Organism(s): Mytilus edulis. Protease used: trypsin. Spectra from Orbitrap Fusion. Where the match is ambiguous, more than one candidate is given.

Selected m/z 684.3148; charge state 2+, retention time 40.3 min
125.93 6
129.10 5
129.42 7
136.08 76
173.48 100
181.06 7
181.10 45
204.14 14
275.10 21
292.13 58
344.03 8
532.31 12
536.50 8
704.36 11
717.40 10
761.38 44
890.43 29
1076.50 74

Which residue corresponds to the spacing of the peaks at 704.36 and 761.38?
The gap is 57.02, which matches glycine (G), residue mass 57.02.

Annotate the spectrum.
m/z 204.14: y2 +GK
m/z 532.31: y5 +TNI
m/z 704.36: y7 +GD
m/z 761.38: y8 +G
m/z 890.43: y9 +E
m/z 1076.50: y10 +W
m/z 292.13: b2 +YQ
m/z 129.10: y1-H2O
m/z 275.10: b2-NH3
m/z 136.08: imm. Y

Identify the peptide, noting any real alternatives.
YQWEGGDTNIGK
P(correct): 0.99

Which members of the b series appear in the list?
b2.